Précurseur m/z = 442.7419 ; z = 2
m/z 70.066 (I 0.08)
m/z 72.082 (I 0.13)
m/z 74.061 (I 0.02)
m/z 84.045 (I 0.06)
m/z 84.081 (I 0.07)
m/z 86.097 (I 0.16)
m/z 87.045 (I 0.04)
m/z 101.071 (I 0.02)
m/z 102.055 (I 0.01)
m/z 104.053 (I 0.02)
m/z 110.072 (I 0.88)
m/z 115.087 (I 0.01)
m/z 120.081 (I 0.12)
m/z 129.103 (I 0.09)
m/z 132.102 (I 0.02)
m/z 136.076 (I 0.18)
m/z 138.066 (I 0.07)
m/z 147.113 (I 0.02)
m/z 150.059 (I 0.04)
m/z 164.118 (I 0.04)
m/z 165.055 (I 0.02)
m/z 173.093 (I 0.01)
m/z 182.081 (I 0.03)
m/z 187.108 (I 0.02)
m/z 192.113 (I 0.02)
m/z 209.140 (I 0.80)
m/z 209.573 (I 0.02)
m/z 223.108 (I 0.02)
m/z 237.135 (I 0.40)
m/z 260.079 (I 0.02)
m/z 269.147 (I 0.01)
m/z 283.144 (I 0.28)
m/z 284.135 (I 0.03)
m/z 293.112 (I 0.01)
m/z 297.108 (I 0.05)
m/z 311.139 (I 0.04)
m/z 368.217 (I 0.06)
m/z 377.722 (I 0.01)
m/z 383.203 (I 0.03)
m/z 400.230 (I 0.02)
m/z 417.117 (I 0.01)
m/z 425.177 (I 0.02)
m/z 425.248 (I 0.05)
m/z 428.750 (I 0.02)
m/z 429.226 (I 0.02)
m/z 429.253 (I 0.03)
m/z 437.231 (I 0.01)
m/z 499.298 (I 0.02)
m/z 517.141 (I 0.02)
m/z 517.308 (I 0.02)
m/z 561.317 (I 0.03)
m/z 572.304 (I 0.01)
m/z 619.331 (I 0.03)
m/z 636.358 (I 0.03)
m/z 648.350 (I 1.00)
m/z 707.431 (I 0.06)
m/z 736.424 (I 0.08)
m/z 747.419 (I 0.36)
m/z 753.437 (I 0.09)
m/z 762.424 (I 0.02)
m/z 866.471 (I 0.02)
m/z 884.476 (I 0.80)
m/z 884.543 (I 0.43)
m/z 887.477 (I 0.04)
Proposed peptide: HVSGRVVM, confident, 99%
Formula: C37H65N13O10S | Precursor error: -0.6 ppm | Intensity explained: 64% | Protein match: AP-2 complex subunit mu (AP2M1, Q96CW1) | Protein's organism: Homo sapiens | Observed mass: 883.469 Da | Residues whose order the peaks leave open: G4-R5
Assignments: Imm-V = 72.082, Imm-M = 104.053, Imm-H = 110.072, y1 = 150.059, int VS = 187.108, a2 = 209.140, b2 = 237.135, b5++ = 269.147, b7++ = 368.217, int VSGR = 400.230, y5 = 561.317, b6-NH3 = 619.331, b6 = 636.358, y6 = 648.350, y7 = 747.419, parent = 884.476

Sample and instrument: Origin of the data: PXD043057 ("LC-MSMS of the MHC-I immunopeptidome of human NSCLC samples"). The sample originates from Homo sapiens. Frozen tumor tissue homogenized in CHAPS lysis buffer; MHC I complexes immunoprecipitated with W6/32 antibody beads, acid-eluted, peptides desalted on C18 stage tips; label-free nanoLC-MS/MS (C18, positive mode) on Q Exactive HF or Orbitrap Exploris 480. Experimental condition: material: lung tumor tissue; clinical group: non-small cell lung carcinoma; extract: MHC class I immunoprecipitation (W6/32), eluted peptides. Keep in mind that nobody digested this sample with a protease before measuring it.